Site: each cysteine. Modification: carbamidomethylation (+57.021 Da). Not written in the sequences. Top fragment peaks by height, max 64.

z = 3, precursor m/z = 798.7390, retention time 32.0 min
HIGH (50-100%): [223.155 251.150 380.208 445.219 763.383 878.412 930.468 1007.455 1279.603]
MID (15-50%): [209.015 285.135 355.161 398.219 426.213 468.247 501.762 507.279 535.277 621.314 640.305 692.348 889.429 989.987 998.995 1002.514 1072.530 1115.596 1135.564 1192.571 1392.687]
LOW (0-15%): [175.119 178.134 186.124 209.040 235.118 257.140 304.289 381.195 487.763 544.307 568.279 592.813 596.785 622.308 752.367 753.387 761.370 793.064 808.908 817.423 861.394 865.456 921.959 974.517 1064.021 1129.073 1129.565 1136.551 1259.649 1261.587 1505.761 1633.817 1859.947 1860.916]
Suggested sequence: HLFHPEQLISGKEDAANNFAR
Probability: 0.99
Not ruled out: none found
Mods: none | Theoretical neutral mass: 2393.1876 Da | Share of listed intensity explained: 88% | Backbone bonds with an ion: 16 of 20 | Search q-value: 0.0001 | From protein: Tubulin alpha chain (P10873) | Protein positions: 85-105 | Neutral mass: 2393.195 Da
Labelled peaks:
  175.12 y1
  186.12 internal-GK
  223.16 a2
  235.12 internal-HP
  251.15 b2
  257.14 internal-FH-CO
  285.14 internal-FH
  355.16 internal-PEQ
  380.21 b3-H2O
  398.22 b3
  445.22 b7++
  468.25 internal-PEQL
  501.76 b8++
  507.28 a4
  535.28 b4
  568.28 y10++
  592.81 b10-H2O++
  596.79 y11++
  621.31 y5
  640.31 y12++
  692.35 y6
  753.39 y14++
  761.37 b6
  763.38 y7
  793.06 prec-NH3+++
  808.91 y15-NH3++
  817.42 y15++
  878.41 y8
  889.43 b7
  921.96 y17-NH3++
  930.47 y17++
  974.52 a8
  989.99 y18-H2O++
  999.00 y18++
  1002.51 b8
  1007.46 y9
  1064.02 y19-NH3++
  1072.53 y19++
  1115.60 b9
  1129.07 y20++
  1129.57 y20++ iso1
  1192.57 y11
  1259.65 b11
  1261.59 y12-H2O
  1279.60 y12
  1392.69 y13
  1505.76 y14
  1633.82 y15

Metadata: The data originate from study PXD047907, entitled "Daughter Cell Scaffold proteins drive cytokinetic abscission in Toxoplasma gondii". The sample was taken from Toxoplasma gondii GT1. Recorded for this sample: material: tachyzoites. Proteolytic enzyme: trypsin. The experiment used Q Exactive as its mass spectrometer.